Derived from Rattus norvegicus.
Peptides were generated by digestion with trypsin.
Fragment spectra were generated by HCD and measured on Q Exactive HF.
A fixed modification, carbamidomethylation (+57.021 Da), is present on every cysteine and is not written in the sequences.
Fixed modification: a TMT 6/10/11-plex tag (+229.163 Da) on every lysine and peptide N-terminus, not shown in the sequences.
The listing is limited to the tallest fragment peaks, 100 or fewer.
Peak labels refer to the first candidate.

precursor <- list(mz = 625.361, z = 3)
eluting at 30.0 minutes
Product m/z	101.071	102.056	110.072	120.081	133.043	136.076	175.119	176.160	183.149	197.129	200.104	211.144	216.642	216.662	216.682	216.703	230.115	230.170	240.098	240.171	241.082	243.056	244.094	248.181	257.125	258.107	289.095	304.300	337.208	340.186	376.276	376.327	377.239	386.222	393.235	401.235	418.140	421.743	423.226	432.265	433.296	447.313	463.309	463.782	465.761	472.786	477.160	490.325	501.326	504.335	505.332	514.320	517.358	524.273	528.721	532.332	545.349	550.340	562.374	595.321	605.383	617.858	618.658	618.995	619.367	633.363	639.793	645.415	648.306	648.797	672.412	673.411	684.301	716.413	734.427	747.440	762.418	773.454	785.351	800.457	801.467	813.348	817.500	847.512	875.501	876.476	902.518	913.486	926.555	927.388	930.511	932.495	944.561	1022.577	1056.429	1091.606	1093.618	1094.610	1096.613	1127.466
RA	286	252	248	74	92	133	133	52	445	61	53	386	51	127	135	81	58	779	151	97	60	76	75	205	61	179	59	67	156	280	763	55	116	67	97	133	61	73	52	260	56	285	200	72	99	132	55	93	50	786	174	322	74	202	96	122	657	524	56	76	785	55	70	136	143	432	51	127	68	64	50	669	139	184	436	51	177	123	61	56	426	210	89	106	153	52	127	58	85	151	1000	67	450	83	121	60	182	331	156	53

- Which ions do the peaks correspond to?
  101.07: Q immonium; 102.06: E immonium; 230.12: int(TGA); 230.17: tag ion; 340.19: int(EPL); 376.28: y1; 432.27: b2; 447.31: y2; 463.78: y7-H2O^2; 472.79: y7^2; 504.34: y3; 517.36: a3; 545.35: b3; 605.38: y4; 645.42: a4; 673.41: b4; 716.41: y5-H2O; 734.43: y5; 801.47: b5; 847.51: y6; 902.52: a6; 913.49: b6-NH3; 926.56: y7-H2O; 930.51: b6; 944.56: y7

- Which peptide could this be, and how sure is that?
  TTIQQEPLETGAK (0.99)

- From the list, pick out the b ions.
  b2, b3, b4, b5 and b6.

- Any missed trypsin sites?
  None.

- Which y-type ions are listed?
  y1, y2, y3, y4, y5, y6 and y7.